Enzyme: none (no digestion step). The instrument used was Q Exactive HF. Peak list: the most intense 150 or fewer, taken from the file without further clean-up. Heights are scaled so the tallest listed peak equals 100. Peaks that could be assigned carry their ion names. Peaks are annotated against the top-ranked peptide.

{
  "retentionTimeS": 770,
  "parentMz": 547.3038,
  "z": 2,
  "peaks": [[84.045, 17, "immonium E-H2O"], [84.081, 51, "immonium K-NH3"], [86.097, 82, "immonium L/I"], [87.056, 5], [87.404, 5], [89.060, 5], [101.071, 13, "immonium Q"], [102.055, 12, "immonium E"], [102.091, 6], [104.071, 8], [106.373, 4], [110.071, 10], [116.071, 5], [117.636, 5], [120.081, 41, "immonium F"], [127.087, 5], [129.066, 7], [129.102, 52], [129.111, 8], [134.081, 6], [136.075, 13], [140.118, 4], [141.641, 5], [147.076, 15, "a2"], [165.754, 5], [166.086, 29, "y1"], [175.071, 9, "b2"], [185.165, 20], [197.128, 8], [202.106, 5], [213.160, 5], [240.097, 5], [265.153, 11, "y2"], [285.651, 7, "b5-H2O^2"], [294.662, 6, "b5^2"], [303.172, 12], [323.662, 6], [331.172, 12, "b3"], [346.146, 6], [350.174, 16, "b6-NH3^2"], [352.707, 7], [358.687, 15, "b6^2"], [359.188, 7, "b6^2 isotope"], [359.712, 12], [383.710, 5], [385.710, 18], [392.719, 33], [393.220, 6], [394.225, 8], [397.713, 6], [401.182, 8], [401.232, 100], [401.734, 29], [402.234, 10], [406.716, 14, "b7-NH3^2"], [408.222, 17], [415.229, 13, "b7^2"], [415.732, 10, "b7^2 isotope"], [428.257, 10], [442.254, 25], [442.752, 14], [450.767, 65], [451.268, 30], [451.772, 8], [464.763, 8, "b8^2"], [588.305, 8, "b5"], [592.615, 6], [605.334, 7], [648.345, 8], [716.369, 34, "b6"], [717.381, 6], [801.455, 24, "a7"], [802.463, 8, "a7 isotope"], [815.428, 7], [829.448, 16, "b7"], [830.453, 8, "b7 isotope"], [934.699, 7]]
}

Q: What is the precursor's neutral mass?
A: 1092.593 Da, where the mass equals 2 times (m/z − 1.00728).

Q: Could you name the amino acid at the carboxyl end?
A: Phenylalanine, i.e. F.

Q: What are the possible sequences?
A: SSRKEQLVF (prob. 99%)

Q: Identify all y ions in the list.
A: y1 and y2.

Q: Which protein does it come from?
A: Vacuolar protein sorting-associated protein 52 homolog (VPS52, Q8N1B4), residues 555 to 563.

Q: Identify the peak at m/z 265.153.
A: That's y2 at m/z 265.153, in other words the last 2 residues (VF), charge 1+.

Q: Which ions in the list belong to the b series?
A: b2, b3, b5, b6, b7 and b8.